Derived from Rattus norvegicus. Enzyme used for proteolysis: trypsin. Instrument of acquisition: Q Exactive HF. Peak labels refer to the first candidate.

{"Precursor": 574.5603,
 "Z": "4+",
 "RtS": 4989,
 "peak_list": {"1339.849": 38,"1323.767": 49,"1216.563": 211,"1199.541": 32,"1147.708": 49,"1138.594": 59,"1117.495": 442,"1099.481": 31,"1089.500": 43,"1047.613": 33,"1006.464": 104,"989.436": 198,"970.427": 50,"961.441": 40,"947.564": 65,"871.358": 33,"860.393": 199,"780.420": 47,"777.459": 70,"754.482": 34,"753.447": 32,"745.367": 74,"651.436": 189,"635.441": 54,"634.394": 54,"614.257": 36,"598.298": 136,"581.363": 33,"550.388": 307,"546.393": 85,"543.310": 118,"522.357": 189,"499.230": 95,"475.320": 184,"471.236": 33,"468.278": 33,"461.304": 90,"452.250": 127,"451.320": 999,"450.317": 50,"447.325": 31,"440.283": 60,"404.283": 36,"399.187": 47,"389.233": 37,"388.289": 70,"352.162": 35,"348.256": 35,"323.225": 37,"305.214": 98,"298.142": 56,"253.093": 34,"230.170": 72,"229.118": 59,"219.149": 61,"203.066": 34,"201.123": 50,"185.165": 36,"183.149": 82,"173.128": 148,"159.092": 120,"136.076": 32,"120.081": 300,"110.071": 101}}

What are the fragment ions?
* 451.320 = y1 +K[TMTpro]
* 550.388 = y2 +V
* 651.436 = y3 +T
* 499.230 = b4
* 598.298 = b5 +V
* 745.367 = b6 +F
* 860.393 = b7 +D
* 989.436 = b8 +E
* 1117.495 = b9 +Q
* 1216.563 = b10 +V
* 1099.481 = b9-H2O
* 1199.541 = b10-NH3
* 219.149 = a2
* 471.236 = a4
* 961.441 = a8
* 1089.500 = a9
* 173.128 = int SL-CO
* 201.123 = int SL
* 203.066 = int DS
* 229.118 = int ID
* 253.093 = int DH
* 352.162 = int VDH
* 110.071 = imm. H
* 120.081 = imm. F
* 305.214 = tag ion

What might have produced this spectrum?
FVDHVFDEQVIDSLTVK[TMTpro] (0.99)